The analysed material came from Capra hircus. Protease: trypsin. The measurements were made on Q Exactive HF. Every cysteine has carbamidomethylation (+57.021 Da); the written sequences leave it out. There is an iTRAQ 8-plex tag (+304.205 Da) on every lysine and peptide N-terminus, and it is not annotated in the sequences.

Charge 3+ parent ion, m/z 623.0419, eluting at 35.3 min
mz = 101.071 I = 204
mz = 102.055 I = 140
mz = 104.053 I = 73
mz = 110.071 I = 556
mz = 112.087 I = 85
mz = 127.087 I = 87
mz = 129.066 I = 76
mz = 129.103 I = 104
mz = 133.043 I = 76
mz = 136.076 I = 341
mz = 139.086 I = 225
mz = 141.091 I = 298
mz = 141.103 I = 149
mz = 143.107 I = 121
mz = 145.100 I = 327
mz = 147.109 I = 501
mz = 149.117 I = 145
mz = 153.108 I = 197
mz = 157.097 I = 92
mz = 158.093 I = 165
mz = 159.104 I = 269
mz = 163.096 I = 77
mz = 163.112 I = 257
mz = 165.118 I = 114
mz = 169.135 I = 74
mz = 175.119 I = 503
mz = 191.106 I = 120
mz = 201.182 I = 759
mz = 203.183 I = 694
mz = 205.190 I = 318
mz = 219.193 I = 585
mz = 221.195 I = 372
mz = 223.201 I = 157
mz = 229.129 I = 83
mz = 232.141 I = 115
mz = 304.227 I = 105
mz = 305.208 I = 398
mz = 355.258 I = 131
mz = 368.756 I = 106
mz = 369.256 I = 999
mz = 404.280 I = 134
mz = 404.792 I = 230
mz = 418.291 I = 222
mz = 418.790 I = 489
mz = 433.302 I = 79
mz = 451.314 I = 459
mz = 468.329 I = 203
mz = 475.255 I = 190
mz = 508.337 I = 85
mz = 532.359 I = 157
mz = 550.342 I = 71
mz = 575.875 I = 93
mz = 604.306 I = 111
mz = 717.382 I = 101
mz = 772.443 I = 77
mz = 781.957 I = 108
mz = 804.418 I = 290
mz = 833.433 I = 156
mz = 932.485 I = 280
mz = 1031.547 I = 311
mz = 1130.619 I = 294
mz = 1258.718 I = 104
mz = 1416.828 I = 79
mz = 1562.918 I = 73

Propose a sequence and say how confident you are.
KVVQSLEQTAR
Probability: 99%

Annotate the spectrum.
b1^2+ 369.256; y1 175.119; b2^2+ 418.790; y9 1031.547; y10 1130.619; y7 804.418; y8 932.485; Imm-Q 101.071; b3^2+ 468.329; y4 475.255; y1-NH3 158.093; b4^2+ 532.359; Imm-E 102.055; y5 604.306; y6 717.382; b5^2+ 575.875; Imm-R-NH3 112.087; y2-NH3 229.129

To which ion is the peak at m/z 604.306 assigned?
m/z 604.306 is y5: the last 5 residues (EQTAR), charge 1+.

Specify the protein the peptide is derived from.
Translin (TSN, A0A452E566), residues 26 to 36; the same sequence is also encoded elsewhere (other genes: 1).

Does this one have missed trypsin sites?
1, C-terminal to K1.